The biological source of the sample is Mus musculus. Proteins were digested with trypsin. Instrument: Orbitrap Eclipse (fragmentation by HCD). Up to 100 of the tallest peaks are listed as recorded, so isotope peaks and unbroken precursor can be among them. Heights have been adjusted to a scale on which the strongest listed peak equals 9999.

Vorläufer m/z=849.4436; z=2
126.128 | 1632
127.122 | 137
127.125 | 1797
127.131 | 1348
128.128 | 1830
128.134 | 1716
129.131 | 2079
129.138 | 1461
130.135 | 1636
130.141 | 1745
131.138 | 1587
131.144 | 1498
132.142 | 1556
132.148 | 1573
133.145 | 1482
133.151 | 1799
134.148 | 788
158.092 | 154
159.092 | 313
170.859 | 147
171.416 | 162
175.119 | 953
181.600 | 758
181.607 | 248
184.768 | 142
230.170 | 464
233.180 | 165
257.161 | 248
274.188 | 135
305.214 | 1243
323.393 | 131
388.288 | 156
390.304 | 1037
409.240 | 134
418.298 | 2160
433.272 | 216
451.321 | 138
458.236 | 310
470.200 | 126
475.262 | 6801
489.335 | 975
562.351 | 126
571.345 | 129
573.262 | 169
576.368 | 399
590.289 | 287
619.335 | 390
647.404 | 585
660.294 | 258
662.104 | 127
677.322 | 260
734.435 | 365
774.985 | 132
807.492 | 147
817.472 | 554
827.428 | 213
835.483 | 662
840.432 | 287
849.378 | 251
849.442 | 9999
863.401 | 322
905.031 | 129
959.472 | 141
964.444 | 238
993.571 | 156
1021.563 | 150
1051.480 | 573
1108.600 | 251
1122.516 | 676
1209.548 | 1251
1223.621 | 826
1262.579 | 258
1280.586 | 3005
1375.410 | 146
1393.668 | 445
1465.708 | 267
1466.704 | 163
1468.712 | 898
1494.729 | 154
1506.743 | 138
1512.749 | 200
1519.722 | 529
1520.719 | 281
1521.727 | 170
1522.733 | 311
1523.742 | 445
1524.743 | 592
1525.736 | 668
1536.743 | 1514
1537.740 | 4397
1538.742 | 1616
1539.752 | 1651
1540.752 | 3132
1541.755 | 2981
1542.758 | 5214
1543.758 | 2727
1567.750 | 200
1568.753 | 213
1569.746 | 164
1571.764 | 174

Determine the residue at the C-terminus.
Arginine [R].

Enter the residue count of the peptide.
Its length is 14 residues.

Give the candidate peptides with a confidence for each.
  [TMTpro]-IASASTWSDGGSVR	0.99

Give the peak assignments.
175.119	y_1
274.188	y_2
475.262	y_5
590.289	y_6
677.322	y_7
863.401	y_8
964.444	y_9
1051.480	y_10
1122.516	y_11
1209.548	y_12
1280.586	y_13
418.298	b_1
489.335	b_2
576.368	b_3
647.404	b_4
734.435	b_5
835.483	b_6
1021.563	b_7
1108.600	b_8
1223.621	b_9
158.092	y_1-NH3
257.161	y_2-NH3
458.236	y_5-NH3
573.262	y_6-NH3
660.294	y_7-NH3
1262.579	y_13-H2O
817.472	b_6-H2O
390.304	a_1
807.492	a_6
993.571	a_7
840.432	prec-H2O++
849.442	prec++
159.092	W immonium
305.214	intact tag
126.128	reporter
127.122	reporter
127.125	reporter
127.131	reporter
128.128	reporter
128.134	reporter
129.131	reporter
129.138	reporter
130.135	reporter
130.141	reporter
131.138	reporter
131.144	reporter
132.142	reporter
132.148	reporter
133.145	reporter
133.151	reporter
134.148	reporter

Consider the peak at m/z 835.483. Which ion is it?
The peak at m/z 835.483 belongs to b_6, i.e. the first 6 residues (IASAST), charge 1+.

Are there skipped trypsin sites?
No missed sites.

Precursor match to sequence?
The computed m/z is 849.4425; the error is therefore +1.3 ppm.